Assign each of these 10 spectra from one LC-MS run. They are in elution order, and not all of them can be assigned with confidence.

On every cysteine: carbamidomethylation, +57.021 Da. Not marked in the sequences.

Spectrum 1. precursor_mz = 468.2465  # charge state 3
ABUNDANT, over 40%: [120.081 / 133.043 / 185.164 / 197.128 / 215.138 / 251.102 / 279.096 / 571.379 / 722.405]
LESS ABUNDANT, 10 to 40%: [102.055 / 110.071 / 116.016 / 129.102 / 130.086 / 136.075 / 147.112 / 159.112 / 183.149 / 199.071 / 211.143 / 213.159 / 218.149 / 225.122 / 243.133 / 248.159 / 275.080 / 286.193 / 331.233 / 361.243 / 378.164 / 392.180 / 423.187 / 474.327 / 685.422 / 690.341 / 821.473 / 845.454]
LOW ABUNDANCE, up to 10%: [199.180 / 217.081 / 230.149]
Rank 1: ELESVCNPIITK
ID confidence: confident, 99%
Fragment assignments: 147.112 -> y1, 248.159 -> y2, 361.243 -> y3, 474.327 -> y4, 571.379 -> y5, 286.193 -> y5++, 685.422 -> y6, 845.454 -> y7, 243.133 -> b2, 129.102 -> y1-H2O, 130.086 -> y1-NH3, 230.149 -> y2-H2O, 225.122 -> b2-H2O, 102.055 -> a1, 215.138 -> a2, 133.043 -> Imm-C(cam)

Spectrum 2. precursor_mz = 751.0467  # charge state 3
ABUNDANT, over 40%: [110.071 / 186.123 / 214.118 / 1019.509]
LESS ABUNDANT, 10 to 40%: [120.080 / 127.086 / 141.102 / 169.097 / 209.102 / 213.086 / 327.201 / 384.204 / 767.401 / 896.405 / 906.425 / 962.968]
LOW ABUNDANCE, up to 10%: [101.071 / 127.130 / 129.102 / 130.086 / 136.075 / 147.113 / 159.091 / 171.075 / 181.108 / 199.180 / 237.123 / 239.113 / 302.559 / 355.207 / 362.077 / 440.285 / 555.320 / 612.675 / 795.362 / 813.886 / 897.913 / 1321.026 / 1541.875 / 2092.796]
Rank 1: NVIIWGNHSSTQFPDVTHAK
ID confidence: fairly confident, 90%
Fragment assignments: 147.113 -> y1, 355.207 -> y3, 555.320 -> y5, 767.401 -> y7, 384.204 -> y7++, 906.425 -> y16++, 962.968 -> y17++, 1019.509 -> y18++, 214.118 -> b2, 327.201 -> b3, 440.285 -> b4, 129.102 -> y1-H2O, 130.086 -> y1-NH3, 897.913 -> y16-NH3++, 186.123 -> a2, 181.108 -> int HA-CO, 209.102 -> int HA, 213.086 -> int PD, 239.113 -> int TH, 101.071 -> Imm-Q, 110.071 -> Imm-H, 120.080 -> Imm-F, 159.091 -> Imm-W

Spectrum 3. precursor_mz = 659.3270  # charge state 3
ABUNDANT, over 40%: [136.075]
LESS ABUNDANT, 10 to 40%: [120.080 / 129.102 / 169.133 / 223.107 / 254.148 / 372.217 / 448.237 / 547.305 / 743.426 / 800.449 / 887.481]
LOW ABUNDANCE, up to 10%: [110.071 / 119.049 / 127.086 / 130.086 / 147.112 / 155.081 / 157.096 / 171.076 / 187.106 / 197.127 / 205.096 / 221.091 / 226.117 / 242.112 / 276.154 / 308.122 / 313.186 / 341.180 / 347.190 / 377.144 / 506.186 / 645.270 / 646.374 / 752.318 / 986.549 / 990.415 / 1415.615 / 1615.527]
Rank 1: ESSYGFVYGVSGPVVTAEK
ID confidence: confident, 99%
Fragment assignments: 147.112 -> y1, 276.154 -> y2, 347.190 -> y3, 448.237 -> y4, 547.305 -> y5, 646.374 -> y6, 743.426 -> y7, 372.217 -> y7++, 800.449 -> y8, 887.481 -> y9, 986.549 -> y10, 990.415 -> b9, 129.102 -> y1-H2O, 130.086 -> y1-NH3, 506.186 -> b5-H2O, 752.318 -> b7-H2O, 127.086 -> int GP-CO, 155.081 -> int GP, 157.096 -> int GV, 169.133 -> int PV-CO, 187.106 -> int VS, 197.127 -> int PV, 205.096 -> int GF, 221.091 -> int YG, 242.112 -> int SGP, 254.148 -> int GPV, 308.122 -> int SYG, 341.180 -> int VSGP, 120.080 -> Imm-F, 136.075 -> Imm-Y

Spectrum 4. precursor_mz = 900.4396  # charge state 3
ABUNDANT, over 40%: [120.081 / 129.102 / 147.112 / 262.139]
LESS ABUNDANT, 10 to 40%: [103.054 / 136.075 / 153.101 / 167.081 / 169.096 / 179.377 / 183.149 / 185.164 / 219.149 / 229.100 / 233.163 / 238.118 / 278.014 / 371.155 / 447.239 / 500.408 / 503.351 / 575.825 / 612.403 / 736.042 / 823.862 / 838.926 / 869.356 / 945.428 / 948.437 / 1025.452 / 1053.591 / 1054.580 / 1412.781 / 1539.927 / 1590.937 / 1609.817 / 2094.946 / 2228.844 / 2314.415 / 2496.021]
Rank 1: KVIISAPSADAPMFVM[Oxidation]GVNNDTYDK
ID confidence: tentative, 60%
Other possibilities: KVIISAPSADAPM[Oxidation]FVMGVNNDTYDK [doubtful, 30%]
These differ only in where the modification sits.
Fragment assignments under the best match: 147.112 -> y1, 262.139 -> y2, 869.356 -> y7, 1025.452 -> y9, 823.862 -> y14++, 612.403 -> b6, 1053.591 -> b11, 575.825 -> b12++, 129.102 -> y1-H2O, 2094.946 -> y20-CH4SO, 371.155 -> int PSAD, 120.081 -> Imm-F, 136.075 -> Imm-Y

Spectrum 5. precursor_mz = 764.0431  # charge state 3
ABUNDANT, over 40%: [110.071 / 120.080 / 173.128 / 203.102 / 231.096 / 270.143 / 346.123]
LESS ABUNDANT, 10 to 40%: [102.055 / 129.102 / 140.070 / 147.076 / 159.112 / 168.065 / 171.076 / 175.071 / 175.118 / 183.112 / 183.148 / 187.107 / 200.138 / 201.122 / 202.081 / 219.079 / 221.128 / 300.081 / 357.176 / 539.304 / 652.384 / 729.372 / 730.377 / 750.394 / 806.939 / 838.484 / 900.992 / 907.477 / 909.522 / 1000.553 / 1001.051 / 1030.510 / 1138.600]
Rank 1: TEDMSNLTFLNDASVLHNLR
ID confidence: confident, 99%
Fragment assignments: 175.118 -> y1, 539.304 -> y4, 652.384 -> y5, 838.484 -> y7, 909.522 -> y8, 1138.600 -> y10, 750.394 -> y13++, 806.939 -> y14++, 907.477 -> y16++, 1030.510 -> y18++, 231.096 -> b2, 346.123 -> b3, 203.102 -> a2, 159.112 -> int SV-CO, 187.107 -> int SV, 202.081 -> int SN, 219.079 -> int MS, 102.055 -> Imm-E, 110.071 -> Imm-H, 120.080 -> Imm-F

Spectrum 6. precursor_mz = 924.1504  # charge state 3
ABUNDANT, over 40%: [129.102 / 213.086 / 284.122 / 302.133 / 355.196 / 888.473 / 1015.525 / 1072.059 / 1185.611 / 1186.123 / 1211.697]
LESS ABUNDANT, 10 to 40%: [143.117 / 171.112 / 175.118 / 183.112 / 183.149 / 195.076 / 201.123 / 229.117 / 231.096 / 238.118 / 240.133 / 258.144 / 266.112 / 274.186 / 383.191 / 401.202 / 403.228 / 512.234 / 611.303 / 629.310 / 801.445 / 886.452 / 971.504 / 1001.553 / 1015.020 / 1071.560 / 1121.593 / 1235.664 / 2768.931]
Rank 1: ETAVEVISGLSDDDKPIISGIVEEVR
ID confidence: confident, 99%
Fragment assignments: 175.118 -> y1, 274.186 -> y2, 403.228 -> y3, 801.445 -> y7, 888.473 -> y8, 1001.553 -> y9, 1211.697 -> y11, 971.504 -> y18++, 1015.020 -> y19++, 1071.560 -> y20++, 1185.611 -> y22++, 231.096 -> b2, 302.133 -> b3, 401.202 -> b4, 629.310 -> b6, 886.452 -> b9, 213.086 -> b2-H2O, 284.122 -> b3-H2O, 383.191 -> b4-H2O, 512.234 -> b5-H2O, 611.303 -> b6-H2O, 143.117 -> int AV-CO, 171.112 -> int AV, 183.112 -> int IS-H2O, 201.123 -> int IS, 229.117 -> int VE, 240.133 -> int ISG-H2O, 258.144 -> int ISG, 1072.059 -> y20++ 13C, 1186.123 -> y22++ 13C

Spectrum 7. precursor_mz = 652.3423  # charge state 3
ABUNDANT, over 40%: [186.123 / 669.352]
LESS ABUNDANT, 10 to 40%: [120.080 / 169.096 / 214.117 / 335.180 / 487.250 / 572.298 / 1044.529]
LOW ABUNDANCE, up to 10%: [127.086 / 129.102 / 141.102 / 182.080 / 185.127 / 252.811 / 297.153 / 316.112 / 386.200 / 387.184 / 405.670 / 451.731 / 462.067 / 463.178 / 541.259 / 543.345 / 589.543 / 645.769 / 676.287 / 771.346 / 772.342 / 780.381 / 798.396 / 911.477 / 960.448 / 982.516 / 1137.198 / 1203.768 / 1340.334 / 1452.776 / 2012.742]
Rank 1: NVFDEAILAALEPPAQEK
ID confidence: fairly confident, 90%
Fragment assignments: 572.298 -> y5, 669.352 -> y6, 335.180 -> y6++, 798.396 -> y7, 911.477 -> y8, 982.516 -> y9, 214.117 -> b2, 676.287 -> b6, 1044.529 -> b10, 129.102 -> y1-H2O, 386.200 -> y3-H2O, 387.184 -> y3-NH3, 780.381 -> y7-H2O, 772.342 -> b7-NH3, 186.123 -> a2, 141.102 -> int PA-CO, 169.096 -> int PA, 185.127 -> int AI, 297.153 -> int PAQ, 316.112 -> int DEA, 463.178 -> int FDEA, 120.080 -> Imm-F

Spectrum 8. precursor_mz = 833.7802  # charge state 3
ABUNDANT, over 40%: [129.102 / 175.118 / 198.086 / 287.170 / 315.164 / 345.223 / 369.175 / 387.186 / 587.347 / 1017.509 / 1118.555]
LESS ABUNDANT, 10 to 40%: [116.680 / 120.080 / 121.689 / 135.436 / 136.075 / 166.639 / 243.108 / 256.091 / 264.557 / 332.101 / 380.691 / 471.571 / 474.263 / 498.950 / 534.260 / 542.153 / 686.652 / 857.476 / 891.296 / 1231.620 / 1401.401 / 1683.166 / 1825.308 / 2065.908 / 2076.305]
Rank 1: ASGVIDSALVLNQLTCNGVLEGIR
ID confidence: fairly confident, 90%
Fragment assignments: 175.118 -> y1, 345.223 -> y3, 474.263 -> y4, 587.347 -> y5, 857.476 -> y8, 1017.509 -> y9, 1118.555 -> y10, 315.164 -> b4, 198.086 -> b3-H2O, 287.170 -> a4, 243.108 -> int NQ, 332.101 -> int CNG, 387.186 -> int IDSA

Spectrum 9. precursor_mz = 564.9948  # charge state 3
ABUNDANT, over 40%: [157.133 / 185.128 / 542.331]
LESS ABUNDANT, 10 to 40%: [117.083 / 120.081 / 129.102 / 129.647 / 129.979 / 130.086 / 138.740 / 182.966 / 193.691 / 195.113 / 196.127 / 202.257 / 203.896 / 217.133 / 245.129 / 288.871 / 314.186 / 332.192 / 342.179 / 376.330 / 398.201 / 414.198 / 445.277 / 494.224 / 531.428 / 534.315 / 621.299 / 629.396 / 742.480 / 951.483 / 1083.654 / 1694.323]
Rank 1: ALDNPVPPFLAILGGAK
ID confidence: fairly confident, 90%
Fragment assignments: 332.192 -> y4, 445.277 -> y5, 629.396 -> y7, 742.480 -> y8, 1083.654 -> y11, 542.331 -> y11++, 185.128 -> b2, 414.198 -> b4, 951.483 -> b9, 129.102 -> y1-H2O, 130.086 -> y1-NH3, 494.224 -> b5-NH3, 157.133 -> a2, 195.113 -> int PP, 217.133 -> int PF-CO, 245.129 -> int PF, 342.179 -> int PPF, 120.081 -> Imm-F

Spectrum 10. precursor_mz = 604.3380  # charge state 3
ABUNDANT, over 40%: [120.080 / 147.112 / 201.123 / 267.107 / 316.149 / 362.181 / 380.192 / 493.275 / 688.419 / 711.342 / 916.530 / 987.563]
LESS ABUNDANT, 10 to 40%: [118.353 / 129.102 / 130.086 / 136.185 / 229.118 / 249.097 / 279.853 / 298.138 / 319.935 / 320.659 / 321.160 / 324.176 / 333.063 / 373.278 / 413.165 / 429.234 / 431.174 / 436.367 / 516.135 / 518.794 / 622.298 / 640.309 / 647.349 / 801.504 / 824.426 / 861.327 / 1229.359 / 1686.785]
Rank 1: EHLLM[Oxidation]ALADLDSLLIK
ID confidence: confident, 99%
Fragment assignments: 147.112 -> y1, 373.278 -> y3, 688.419 -> y6, 801.504 -> y7, 916.530 -> y8, 987.563 -> y9, 267.107 -> b2, 380.192 -> b3, 493.275 -> b4, 640.309 -> b5, 320.659 -> b5++, 711.342 -> b6, 824.426 -> b7, 129.102 -> y1-H2O, 130.086 -> y1-NH3, 249.097 -> b2-H2O, 362.181 -> b3-H2O, 622.298 -> b5-H2O, 647.349 -> b6-CH4SO, 201.123 -> int SL, 229.118 -> int DL, 298.138 -> int LDS-H2O, 316.149 -> int LDS, 429.234 -> int LDSL, 431.174 -> int DLDS

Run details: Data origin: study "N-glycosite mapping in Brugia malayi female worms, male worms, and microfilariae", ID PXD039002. The material is from Brugia malayi. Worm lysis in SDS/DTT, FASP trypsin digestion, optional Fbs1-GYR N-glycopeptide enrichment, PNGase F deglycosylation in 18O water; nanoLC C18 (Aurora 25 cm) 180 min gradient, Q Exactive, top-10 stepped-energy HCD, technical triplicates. The sample: material: whole worms; time: adult female; treatment: PNGase F deglycosylation in 18O water; extract: total tryptic peptides (no enrichment). The peptides result from digestion with trypsin. For these measurements the instrument was Q Exactive and fragmentation was done by HCD.